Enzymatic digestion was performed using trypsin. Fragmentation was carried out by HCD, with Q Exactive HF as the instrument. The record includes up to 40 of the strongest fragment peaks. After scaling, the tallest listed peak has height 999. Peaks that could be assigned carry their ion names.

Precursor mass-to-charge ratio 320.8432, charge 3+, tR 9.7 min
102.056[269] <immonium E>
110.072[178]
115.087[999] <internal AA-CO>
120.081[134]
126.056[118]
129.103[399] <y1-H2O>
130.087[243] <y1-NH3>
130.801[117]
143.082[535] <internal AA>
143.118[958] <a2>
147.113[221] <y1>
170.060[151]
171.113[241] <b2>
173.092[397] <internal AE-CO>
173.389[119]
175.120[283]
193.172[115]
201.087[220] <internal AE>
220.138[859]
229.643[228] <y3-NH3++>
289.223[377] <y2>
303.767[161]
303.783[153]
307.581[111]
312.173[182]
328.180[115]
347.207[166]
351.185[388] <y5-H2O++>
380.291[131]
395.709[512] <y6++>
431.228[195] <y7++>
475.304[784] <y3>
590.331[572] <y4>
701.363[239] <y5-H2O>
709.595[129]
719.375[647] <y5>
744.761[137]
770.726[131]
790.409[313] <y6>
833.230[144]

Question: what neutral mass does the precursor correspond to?
The neutral mass is 959.508 Da, from (m/z − 1.00728) × 3.

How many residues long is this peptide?
8 residues in total.

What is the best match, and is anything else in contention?
VAAEDWK[+14.0157]K
Reliability: 0.90
Lower-ranked matches: -

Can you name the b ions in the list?
b2.